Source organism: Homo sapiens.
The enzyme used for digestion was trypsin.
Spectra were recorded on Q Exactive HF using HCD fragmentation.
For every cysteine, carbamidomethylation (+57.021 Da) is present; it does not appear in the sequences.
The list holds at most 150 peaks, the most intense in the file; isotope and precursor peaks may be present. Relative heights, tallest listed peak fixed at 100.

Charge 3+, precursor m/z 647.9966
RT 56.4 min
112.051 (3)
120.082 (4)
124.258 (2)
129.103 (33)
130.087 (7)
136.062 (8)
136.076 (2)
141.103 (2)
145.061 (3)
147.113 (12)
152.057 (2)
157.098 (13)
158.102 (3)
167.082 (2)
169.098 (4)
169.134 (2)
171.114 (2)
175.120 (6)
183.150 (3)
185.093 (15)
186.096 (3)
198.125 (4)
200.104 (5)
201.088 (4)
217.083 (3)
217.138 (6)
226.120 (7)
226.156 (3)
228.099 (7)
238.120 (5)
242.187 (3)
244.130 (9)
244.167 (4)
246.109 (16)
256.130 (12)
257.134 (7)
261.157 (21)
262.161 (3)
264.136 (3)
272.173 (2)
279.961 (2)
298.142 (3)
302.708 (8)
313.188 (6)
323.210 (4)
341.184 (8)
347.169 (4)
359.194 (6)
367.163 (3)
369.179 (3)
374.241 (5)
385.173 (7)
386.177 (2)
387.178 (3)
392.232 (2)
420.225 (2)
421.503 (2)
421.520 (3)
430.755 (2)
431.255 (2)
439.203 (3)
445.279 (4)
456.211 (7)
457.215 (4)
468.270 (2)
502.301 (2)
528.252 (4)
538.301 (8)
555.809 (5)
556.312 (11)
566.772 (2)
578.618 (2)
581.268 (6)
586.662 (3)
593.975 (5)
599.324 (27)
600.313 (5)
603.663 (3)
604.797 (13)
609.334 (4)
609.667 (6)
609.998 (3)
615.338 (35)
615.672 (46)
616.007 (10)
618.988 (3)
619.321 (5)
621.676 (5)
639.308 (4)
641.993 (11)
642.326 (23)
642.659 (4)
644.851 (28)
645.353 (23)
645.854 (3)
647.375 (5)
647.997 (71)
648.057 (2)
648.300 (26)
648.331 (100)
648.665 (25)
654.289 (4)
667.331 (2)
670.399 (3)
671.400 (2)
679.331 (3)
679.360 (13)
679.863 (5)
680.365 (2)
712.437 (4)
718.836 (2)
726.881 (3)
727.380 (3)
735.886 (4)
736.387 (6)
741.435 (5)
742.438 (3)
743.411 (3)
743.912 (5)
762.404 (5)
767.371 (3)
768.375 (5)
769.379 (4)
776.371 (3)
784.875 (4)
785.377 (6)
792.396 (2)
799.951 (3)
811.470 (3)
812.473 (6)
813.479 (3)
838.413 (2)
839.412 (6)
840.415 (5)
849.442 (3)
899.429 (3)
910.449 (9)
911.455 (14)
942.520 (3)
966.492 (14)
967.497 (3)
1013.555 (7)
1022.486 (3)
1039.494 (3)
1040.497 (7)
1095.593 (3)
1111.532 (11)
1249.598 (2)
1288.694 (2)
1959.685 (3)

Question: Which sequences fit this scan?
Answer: SGTLKS(+79.97)PPKGFDTTAINK, probability 99%

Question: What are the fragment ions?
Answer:
  147.113 y1
  261.157 y2
  374.241 y3
  445.279 y4
  762.404 y7
  966.492 y9
  1288.694 y12
  644.851 y12 2+
  792.396 y14 2+
  618.988 y17 3+
  145.061 b2
  246.109 b3
  359.194 b4
  654.289 b6
  784.875 b15 2+
  129.103 y1-H2O
  130.087 y1-NH3
  244.130 y2-NH3
  679.360 y13-H3PO4 2+
  743.411 y14-H3PO4 2+
  799.951 y15-H3PO4 2+
  228.099 b3-H2O
  341.184 b4-H2O
  556.312 b6-H3PO4
  468.270 b10-H3PO4 2+
  599.324 b12-H3PO4 2+
  639.308 b12-H2O 2+
  735.886 b15-H3PO4 2+
  615.338 prec-H3PO4 3+
  641.993 prec-H2O 3+
  642.326 prec-NH3 3+
  647.997 prec 3+
  217.083 internal-DT
  226.156 internal-PK
  242.187 internal-LK
  323.210 internal-PPK
  120.082 imm. F
  262.161 y2 13C
  615.672 prec-H3PO4 3+ 13C
  616.007 prec-H3PO4 3+ 13C2
  619.321 y17 3+ 13C
  642.659 prec-NH3 3+ 13C
  645.353 y12 2+ 13C
  645.854 y12 2+ 13C2
  648.331 prec 3+ 13C
  648.665 prec 3+ 13C2
  679.863 y13-H3PO4 2+ 13C
  680.365 y13-H3PO4 2+ 13C2
  736.387 b15-H3PO4 2+ 13C
  743.912 y14-H3PO4 2+ 13C
  785.377 b15 2+ 13C
  967.497 y9 13C